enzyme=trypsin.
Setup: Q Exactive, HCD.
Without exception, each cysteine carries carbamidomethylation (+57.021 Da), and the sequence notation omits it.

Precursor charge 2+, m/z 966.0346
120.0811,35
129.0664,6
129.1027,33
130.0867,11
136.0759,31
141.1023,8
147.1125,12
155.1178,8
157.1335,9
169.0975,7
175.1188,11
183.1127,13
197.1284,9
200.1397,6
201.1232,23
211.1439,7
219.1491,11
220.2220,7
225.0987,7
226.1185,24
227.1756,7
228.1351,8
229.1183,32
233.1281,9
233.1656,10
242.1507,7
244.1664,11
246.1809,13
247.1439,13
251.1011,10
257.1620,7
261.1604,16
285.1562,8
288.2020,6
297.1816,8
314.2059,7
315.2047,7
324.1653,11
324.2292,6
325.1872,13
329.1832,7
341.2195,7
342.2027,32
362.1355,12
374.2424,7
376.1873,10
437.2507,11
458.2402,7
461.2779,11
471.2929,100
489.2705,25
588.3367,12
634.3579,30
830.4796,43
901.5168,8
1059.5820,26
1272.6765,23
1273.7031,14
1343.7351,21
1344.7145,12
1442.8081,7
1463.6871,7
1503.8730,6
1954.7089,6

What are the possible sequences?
{"N(deam)IIFVAGGVGTAPVYPQVK": "98%"}

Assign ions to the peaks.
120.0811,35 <immonium F>
129.0664,6 <int. AG>
129.1027,33 <y1-H2O+>
130.0867,11 <y1-NH3+>
136.0759,31 <immonium Y>
141.1023,8 <int. AP-CO>
147.1125,12 <y1+>
155.1178,8 <?>
157.1335,9 <?>
169.0975,7 <int. AP>
175.1188,11 <?>
183.1127,13 <?>
197.1284,9 <int. PV>
200.1397,6 <int. QV-CO>
201.1232,23 <a2+>
211.1439,7 <?>
219.1491,11 <int. FV-CO>
220.2220,7 <?>
225.0987,7 <?>
226.1185,24 <int. PQ>
227.1756,7 <int. II>
228.1351,8 <int. QV>
229.1183,32 <b2+>
233.1281,9 <?>
233.1656,10 <int. IF-CO>
242.1507,7 <?>
244.1664,11 <?>
246.1809,13 <y2+>
247.1439,13 <int. FV>
251.1011,10 <?>
257.1620,7 <?>
261.1604,16 <int. IF>
285.1562,8 <int. VAGG>
288.2020,6 <?>
297.1816,8 <?>
314.2059,7 <a3+>
315.2047,7 <?>
324.1653,11 <?>
324.2292,6 <?>
325.1872,13 <int. PQV>
329.1832,7 <int. VGTA>
341.2195,7 <?>
342.2027,32 <b3+>
362.1355,12 <?>
374.2424,7 <y3+>
376.1873,10 <?>
437.2507,11 <?>
458.2402,7 <?>
461.2779,11 <a4+>
471.2929,100 <y4+>
489.2705,25 <b4+>
588.3367,12 <b5+>
634.3579,30 <y5+>
830.4796,43 <y7+>
901.5168,8 <y8+>
1059.5820,26 <y10+>
1272.6765,23 <?>
1273.7031,14 <?>
1343.7351,21 <y14+>
1344.7145,12 <?>
1442.8081,7 <y15+>
1463.6871,7 <?>
1503.8730,6 <?>
1954.7089,6 <?>